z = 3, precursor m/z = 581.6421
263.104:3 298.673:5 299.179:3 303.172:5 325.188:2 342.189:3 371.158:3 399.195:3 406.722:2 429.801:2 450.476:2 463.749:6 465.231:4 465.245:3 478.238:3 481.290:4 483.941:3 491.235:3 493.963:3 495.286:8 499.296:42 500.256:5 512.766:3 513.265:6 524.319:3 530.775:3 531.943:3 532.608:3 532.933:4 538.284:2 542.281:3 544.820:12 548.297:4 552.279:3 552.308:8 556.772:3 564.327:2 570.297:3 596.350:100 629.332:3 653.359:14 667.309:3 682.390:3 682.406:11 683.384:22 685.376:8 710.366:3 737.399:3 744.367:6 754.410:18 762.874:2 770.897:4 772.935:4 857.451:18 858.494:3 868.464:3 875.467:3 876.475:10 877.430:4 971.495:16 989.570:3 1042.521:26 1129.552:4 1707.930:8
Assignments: {"303.172": "y3", "325.188": "b4-H2O", "342.189": "y7²⁺", "499.296": "y5", "552.308": "b6-H2O", "596.350": "y6", "653.359": "b7-H2O", "683.384": "y7", "737.399": "y8-NH3", "754.410": "y8", "770.897": "y16-H2O²⁺", "857.451": "b9-H2O", "868.464": "y9", "875.467": "b9", "971.495": "b10-H2O", "1042.521": "b11-H2O", "1129.552": "b12-H2O"}
Best hit: LATGNLTGFNASPPVAGR
Confidence: probable, 90%
Not ruled out: none
Modifications: none | Chemical formula: C76H123N23O24 | Precursor error: -3.8 ppm | Share of listed intensity explained: 60% | Protein's organism: Caulobacter vibrioides | Measured neutral mass: 1741.904 Da | Termini: one end was not made by the enzyme | Order taken from the database: L1-F9, P14-V15, A16-R18

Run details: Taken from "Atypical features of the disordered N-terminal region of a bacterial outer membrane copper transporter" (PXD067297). Derived from Caulobacter vibrioides NA1000. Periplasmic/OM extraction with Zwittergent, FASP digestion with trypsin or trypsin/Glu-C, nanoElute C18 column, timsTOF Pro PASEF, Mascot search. Recorded for this sample: strain: NA1000; medium: PYE. The proteins were cleaved with trypsin. MS/MS acquired on timsTOF Pro.